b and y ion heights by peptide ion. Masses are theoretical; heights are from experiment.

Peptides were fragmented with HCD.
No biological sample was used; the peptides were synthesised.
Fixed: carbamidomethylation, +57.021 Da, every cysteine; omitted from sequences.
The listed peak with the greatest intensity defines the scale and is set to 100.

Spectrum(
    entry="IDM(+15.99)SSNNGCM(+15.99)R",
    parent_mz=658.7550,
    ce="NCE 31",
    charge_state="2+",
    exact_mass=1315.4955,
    ms2=[(175.119, 100, "y1"), (376.154, 77, "b3"), (229.118, 73, "b2"), (539.206, 31, "y4"), (322.154, 19, "y2"), (664.261, 13, "b6"), (544.700, 9, "y9++")]
)

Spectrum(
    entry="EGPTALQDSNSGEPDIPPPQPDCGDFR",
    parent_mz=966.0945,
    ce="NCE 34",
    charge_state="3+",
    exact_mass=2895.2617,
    ms2=[(594.759, 100, "y10++"), (322.187, 99, "y2"), (1285.563, 97, "y11"), (643.285, 94, "y11++"), (866.346, 81, "y7"), (1091.458, 79, "y9"), (1286.550, 76, "b13"), (1188.510, 73, "y10"), (175.119, 53, "y1"), (654.266, 29, "y5"), (1157.507, 20, "b12"), (546.232, 18, "y9++")]
)

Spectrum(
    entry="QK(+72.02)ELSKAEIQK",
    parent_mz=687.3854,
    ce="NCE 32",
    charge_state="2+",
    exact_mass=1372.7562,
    ms2=[(147.113, 100, "y1"), (716.430, 48, "y6"), (329.182, 45, "b2"), (388.255, 45, "y3"), (1045.589, 43, "y9"), (275.171, 41, "y2"), (458.225, 27, "b3"), (658.341, 18, "b5"), (571.309, 14, "b4"), (1245.705, 12, "y10"), (523.298, 10, "y9++"), (1227.658, 4, "b10"), (1099.599, 3, "b9"), (429.240, 3, "b7++"), (986.515, 3, "b8")]
)

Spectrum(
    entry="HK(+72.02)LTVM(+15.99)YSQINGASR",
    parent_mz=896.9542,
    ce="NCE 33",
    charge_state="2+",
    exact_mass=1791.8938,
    ms2=[(338.182, 100, "b2"), (1455.726, 30, "y13"), (1342.642, 27, "y12"), (175.119, 21, "y1"), (995.490, 20, "y9"), (832.427, 19, "y8"), (1142.526, 14, "y10"), (451.266, 14, "b3"), (504.252, 12, "y5"), (1241.594, 11, "y11"), (552.314, 10, "b4"), (1655.842, 7, "y14"), (262.151, 7, "y2"), (798.418, 6, "b6"), (651.382, 6, "b5"), (745.395, 5, "y7")]
)

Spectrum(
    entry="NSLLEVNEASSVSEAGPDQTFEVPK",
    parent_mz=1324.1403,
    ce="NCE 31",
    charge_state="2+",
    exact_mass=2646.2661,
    ms2=[(244.166, 100, "y2"), (315.166, 56, "b3"), (557.293, 41, "b5"), (1404.664, 35, "y13"), (428.250, 33, "b4"), (343.234, 27, "y3"), (1117.552, 27, "y10"), (1188.589, 19, "y11"), (147.113, 14, "y1"), (899.447, 13, "b8"), (656.361, 12, "b6"), (1060.531, 12, "y9"), (472.277, 9, "y4"), (848.451, 8, "y7"), (619.345, 8, "y5"), (1748.834, 8, "y17"), (1503.733, 7, "y14"), (970.484, 7, "b9"), (1677.797, 7, "y16"), (1243.616, 5, "b12"), (1057.516, 4, "b10"), (720.393, 4, "y6"), (1317.632, 4, "y12"), (1877.876, 4, "y18"), (1590.765, 3, "y15"), (1991.919, 3, "y19"), (1144.548, 3, "b11"), (839.402, 3, "y16++"), (770.404, 2, "b7"), (202.082, 2, "b2"), (1530.728, 2, "b15")]
)

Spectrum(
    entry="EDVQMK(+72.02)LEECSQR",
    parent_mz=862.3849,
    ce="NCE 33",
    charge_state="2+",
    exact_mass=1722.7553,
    ms2=[(175.119, 100, "y1"), (245.077, 97, "b2"), (344.145, 38, "b3"), (472.204, 31, "b4"), (390.210, 29, "y3"), (303.178, 23, "y2"), (603.244, 17, "b5"), (803.360, 16, "b6")]
)

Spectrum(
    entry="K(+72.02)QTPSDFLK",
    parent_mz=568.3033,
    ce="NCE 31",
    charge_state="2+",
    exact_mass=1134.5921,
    ms2=[(329.182, 100, "b2"), (147.113, 69, "y1"), (430.230, 66, "b3"), (706.377, 64, "y6"), (807.425, 63, "y7"), (407.265, 38, "y3"), (260.197, 25, "y2"), (609.324, 14, "y5"), (522.292, 8, "y4"), (729.341, 6, "b6"), (935.483, 4, "y8"), (353.692, 4, "y6++"), (614.314, 3, "b5"), (307.661, 1, "b5++"), (404.216, 1, "y7++")]
)

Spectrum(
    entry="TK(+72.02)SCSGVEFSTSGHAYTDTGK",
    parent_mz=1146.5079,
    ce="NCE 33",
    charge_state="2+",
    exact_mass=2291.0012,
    ms2=[(302.171, 100, "b2"), (389.203, 68, "b3"), (684.320, 56, "y6"), (305.182, 47, "y3"), (755.357, 46, "y7"), (1371.618, 43, "y13"), (1137.517, 39, "y11"), (521.257, 37, "y5"), (1224.549, 37, "y12"), (1500.660, 37, "y14"), (147.113, 33, "y1"), (204.134, 26, "y2")]
)

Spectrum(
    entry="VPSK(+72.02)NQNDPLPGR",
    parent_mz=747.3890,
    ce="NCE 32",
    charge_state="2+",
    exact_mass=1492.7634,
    ms2=[(539.330, 100, "y5"), (329.193, 69, "y3"), (697.855, 53, "y12++"), (955.448, 29, "b8"), (1010.501, 23, "y9"), (1297.650, 20, "y11"), (197.128, 13, "b2"), (175.119, 11, "y1"), (484.277, 10, "b4"), (896.458, 9, "y8"), (232.140, 8, "y2"), (768.400, 8, "y7"), (654.357, 7, "y6"), (598.320, 6, "b5"), (1210.617, 6, "y10"), (442.277, 4, "y4"), (726.378, 4, "b6"), (1165.585, 4, "b10"), (284.160, 3, "b3"), (1394.702, 3, "y12"), (649.328, 2, "y11++"), (840.421, 2, "b7"), (1262.638, 1, "b11"), (583.296, 1, "b10++"), (605.812, 1, "y10++"), (505.754, 1, "y9++"), (1052.501, 1, "b9"), (660.333, 1, "b12++"), (526.754, 1, "b9++"), (1319.659, 1, "b12")]
)

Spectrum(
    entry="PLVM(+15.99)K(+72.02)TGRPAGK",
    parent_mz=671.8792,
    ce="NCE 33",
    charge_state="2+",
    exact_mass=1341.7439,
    ms2=[(211.144, 100, "b2"), (886.510, 63, "y8"), (686.394, 50, "y7"), (1033.546, 44, "y9"), (372.224, 36, "y4"), (1132.614, 35, "y10"), (310.213, 30, "b3"), (585.347, 27, "y6"), (971.534, 27, "b8"), (566.811, 24, "y10++"), (204.134, 19, "y2"), (457.248, 18, "b4")]
)

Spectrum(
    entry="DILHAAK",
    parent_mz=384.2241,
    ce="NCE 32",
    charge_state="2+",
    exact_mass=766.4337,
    ms2=[(539.330, 100, "y5"), (426.246, 40, "y4"), (229.118, 39, "b2"), (289.187, 31, "y3"), (147.113, 24, "y1"), (270.169, 20, "y5++"), (218.150, 14, "y2"), (326.711, 10, "y6++"), (550.298, 9, "b5"), (621.336, 7, "b6"), (479.261, 6, "b4"), (213.627, 5, "y4++"), (342.202, 2, "b3"), (311.171, 1, "b6++"), (652.414, 1, "y6")]
)

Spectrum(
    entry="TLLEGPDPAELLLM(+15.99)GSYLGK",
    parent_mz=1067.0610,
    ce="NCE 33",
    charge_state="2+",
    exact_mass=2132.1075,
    ms2=[(215.139, 100, "b2"), (1407.755, 41, "y13"), (204.134, 33, "y2"), (624.335, 32, "y6"), (884.455, 31, "y8"), (328.223, 28, "b3"), (771.371, 25, "y7"), (997.539, 23, "y9"), (1110.623, 21, "y10"), (317.218, 20, "y3"), (704.381, 15, "y13++"), (1239.665, 13, "y11"), (1676.856, 13, "y16"), (480.282, 12, "y4"), (1619.835, 11, "y15"), (147.113, 10, "y1"), (567.314, 7, "y5"), (457.266, 7, "b4"), (1310.702, 5, "y12"), (838.932, 5, "y16++"), (726.367, 4, "b7"), (894.457, 4, "b9"), (1522.782, 4, "y14"), (1023.499, 3, "b10"), (810.421, 3, "y15++"), (1136.583, 3, "b11"), (514.287, 2, "b5")]
)